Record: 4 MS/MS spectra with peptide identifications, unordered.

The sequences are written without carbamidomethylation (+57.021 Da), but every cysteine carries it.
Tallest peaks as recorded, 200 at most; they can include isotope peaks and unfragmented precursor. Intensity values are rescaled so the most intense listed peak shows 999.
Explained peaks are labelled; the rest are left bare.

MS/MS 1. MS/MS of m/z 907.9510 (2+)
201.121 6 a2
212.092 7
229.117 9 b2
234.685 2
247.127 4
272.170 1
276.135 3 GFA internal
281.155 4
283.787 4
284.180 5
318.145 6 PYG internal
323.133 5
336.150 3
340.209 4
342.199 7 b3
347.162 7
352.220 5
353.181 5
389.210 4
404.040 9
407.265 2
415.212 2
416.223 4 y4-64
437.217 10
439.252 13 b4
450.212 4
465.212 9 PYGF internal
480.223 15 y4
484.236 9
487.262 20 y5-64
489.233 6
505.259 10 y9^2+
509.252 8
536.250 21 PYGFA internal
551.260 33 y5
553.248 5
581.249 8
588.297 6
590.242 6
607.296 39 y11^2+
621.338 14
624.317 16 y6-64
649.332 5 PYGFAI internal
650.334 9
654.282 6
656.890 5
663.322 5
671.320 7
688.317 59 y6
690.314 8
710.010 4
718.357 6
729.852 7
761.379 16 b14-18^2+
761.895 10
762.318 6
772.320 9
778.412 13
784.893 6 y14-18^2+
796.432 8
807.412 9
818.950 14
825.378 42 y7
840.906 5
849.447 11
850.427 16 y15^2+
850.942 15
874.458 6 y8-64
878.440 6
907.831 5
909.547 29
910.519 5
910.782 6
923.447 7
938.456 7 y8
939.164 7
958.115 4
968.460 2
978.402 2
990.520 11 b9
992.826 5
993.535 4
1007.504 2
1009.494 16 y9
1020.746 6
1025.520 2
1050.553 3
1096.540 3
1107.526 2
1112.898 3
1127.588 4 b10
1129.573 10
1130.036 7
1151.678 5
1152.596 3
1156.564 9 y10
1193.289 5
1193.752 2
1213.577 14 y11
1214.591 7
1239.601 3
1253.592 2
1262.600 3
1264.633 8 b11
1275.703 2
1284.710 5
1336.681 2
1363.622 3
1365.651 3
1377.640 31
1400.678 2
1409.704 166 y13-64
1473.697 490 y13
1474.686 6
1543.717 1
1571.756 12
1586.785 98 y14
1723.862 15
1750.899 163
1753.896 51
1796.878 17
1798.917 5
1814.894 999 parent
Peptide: DLLPYGFAIHHAGM(ox)TR (99%)
Share of listed intensity explained: 74% | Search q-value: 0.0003 | From protein: U5 small nuclear ribonucleoprotein 200 kDa helicase (Snrnp200, Q6P4T2) | Position in protein: 776-791 | Order taken from the database: G13-R16

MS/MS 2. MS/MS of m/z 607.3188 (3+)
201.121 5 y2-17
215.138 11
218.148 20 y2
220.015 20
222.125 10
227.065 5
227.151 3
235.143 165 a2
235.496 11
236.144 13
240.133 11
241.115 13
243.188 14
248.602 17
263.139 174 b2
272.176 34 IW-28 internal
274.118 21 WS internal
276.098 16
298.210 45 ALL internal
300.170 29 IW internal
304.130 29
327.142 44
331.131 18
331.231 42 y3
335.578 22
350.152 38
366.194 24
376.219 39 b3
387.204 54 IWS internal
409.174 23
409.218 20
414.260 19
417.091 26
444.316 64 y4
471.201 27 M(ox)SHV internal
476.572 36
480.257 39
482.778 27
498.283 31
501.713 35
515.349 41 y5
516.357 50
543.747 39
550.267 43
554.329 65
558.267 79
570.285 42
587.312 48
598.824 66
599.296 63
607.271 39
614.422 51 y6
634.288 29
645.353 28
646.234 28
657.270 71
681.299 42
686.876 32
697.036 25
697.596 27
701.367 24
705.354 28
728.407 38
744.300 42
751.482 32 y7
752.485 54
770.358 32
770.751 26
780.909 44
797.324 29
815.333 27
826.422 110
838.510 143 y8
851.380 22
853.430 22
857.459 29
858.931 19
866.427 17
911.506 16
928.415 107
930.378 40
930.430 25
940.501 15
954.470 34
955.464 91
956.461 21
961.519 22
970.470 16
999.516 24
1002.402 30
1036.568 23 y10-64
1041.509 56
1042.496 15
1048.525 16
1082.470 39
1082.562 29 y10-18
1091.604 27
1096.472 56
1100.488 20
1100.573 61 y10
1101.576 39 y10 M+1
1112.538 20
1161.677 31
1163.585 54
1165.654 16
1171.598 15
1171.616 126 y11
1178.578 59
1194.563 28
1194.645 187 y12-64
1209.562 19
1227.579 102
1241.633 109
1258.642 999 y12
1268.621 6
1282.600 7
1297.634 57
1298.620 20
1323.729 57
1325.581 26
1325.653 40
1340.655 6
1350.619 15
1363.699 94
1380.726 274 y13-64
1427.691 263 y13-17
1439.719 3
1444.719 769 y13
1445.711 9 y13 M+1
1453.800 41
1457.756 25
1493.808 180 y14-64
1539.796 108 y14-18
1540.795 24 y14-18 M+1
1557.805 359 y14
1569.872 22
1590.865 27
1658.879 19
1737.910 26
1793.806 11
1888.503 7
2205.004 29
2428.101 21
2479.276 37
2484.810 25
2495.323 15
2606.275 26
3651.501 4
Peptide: YVIWSADM(ox)SHVALLAK (99%)
Share of listed intensity explained: 54% | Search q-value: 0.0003 | From protein: Coatomer subunit alpha (Copa, Q8CIE6) | Position in protein: 493-508 | Order taken from the database: Y1-V2, D7-M8, A15-K16

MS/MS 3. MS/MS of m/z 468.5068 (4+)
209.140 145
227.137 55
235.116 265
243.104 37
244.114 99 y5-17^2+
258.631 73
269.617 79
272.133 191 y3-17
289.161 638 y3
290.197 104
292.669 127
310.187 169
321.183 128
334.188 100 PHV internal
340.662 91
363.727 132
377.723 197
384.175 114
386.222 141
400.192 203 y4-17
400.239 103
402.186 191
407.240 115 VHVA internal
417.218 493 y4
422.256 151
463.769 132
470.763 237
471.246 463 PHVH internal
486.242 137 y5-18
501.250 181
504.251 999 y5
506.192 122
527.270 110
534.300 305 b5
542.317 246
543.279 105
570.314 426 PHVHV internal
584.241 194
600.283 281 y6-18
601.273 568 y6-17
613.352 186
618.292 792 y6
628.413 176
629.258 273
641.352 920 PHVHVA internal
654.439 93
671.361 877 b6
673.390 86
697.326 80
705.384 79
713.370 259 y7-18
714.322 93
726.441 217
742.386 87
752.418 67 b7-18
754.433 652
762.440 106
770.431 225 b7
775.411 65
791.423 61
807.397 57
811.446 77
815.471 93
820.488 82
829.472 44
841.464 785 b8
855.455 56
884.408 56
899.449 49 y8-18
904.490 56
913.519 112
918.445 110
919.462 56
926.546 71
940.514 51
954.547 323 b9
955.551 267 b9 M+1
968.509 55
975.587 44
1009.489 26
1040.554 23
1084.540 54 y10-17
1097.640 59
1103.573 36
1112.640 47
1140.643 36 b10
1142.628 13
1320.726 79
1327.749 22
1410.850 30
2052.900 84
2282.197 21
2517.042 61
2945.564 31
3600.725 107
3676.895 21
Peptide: SLPHVHVALWINSQGGR (99%)
Share of listed intensity explained: 56% | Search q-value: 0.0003 | From protein: DNA polymerase alpha catalytic subunit (Pola1, P33609) | Position in protein: 1155-1171 | Order taken from the database: S1-V5, G15-R17

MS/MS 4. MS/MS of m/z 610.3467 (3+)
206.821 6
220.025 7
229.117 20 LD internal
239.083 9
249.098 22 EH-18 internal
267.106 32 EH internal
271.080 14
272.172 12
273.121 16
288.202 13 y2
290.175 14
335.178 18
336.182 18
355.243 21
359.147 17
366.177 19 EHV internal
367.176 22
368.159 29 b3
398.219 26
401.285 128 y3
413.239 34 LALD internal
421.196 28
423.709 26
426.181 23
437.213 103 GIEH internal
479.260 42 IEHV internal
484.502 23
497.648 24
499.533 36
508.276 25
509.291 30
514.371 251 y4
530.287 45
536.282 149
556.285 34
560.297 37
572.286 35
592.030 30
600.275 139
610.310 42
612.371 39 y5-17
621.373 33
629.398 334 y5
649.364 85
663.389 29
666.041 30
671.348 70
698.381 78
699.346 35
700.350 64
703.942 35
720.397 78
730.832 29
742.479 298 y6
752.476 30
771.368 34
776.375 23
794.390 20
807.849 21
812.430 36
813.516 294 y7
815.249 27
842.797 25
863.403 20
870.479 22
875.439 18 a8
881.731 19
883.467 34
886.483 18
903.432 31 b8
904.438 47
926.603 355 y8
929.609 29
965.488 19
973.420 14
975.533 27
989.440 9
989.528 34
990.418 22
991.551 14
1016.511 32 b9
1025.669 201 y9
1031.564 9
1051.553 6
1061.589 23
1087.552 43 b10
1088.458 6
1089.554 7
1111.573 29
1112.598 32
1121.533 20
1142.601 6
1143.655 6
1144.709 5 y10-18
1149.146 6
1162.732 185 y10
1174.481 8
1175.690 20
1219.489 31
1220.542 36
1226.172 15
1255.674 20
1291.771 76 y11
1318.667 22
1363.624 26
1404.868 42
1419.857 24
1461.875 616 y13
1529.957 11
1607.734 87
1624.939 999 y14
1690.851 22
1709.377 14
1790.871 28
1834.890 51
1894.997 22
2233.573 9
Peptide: GFYGIEHVLALDILIR (99%)
Share of listed intensity explained: 61% | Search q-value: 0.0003 | Order taken from the database: G1-F2, G4-I5, I15-R16

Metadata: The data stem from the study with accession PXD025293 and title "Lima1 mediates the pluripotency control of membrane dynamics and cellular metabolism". The analysed material came from Mus musculus. Digest: trypsin. What were the spectra measured on? timsTOF Pro. Fragment peaks have been charge-reduced to 1+ wherever their charge could be determined.